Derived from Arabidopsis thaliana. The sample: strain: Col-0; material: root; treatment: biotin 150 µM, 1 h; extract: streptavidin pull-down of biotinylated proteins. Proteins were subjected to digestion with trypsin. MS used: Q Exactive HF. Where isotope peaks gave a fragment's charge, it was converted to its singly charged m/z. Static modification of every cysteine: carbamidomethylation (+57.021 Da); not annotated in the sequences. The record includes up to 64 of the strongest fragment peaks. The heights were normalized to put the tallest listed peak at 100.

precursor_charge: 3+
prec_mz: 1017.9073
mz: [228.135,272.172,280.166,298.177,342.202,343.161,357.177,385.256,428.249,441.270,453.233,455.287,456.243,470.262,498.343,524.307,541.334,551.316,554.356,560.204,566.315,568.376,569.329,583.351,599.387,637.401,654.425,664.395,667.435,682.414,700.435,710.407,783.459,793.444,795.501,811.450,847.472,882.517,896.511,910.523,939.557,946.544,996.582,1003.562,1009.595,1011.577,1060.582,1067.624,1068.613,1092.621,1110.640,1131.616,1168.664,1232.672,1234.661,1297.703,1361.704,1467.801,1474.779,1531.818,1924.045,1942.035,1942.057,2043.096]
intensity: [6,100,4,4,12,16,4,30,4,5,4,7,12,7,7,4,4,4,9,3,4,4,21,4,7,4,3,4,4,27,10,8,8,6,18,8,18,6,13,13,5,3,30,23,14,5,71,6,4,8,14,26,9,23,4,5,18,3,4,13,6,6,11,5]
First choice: VQDLLLLDVTPLSLGLETAGGVM(+15.99)TTLIPR, probability 99%
Formula: C136H235N33O43S; Calculated monoisotopic mass: 3050.6937 Da; Intensity explained: 85%; Cleavages seen: 23 of 28; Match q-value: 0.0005; Protein's organism: Arabidopsis thaliana; Measured neutral mass: 3050.700 Da; Residues whose order the peaks leave open: V1-Q2, P11-L14, P28-R29
Peak labels:
228.135 → b2
272.172 → y2
280.166 → VTP-H2O internal
298.177 → VTP internal
342.202 → DLL internal
343.161 → b3
357.177 → QDL internal
385.256 → y3
428.249 → a4
441.270 → LLDV internal
455.287 → DLLL internal
456.243 → b4
470.262 → QDLL internal
498.343 → y4
541.334 → a5
551.316 → b5-H2O
566.315 → y11^2
569.329 → b5
599.387 → y5
664.395 → b6-H2O
682.414 → b6
700.435 → y6
795.501 → b7
847.472 → y7
910.523 → b8
939.557 → y9-CH4SO
946.544 → y8
996.582 → y10-CH4SO
1003.562 → y9
1009.595 → b9
1060.582 → y10
1067.624 → y11-CH4SO
1092.621 → b10-H2O
1110.640 → b10
1131.616 → y11
1168.664 → y12-CH4SO
1232.672 → y12
1361.704 → y13
1467.801 → y28-H2O^2
1474.779 → y14
1531.818 → y15
1924.045 → y19-H2O
1942.057 → y19
2043.096 → y20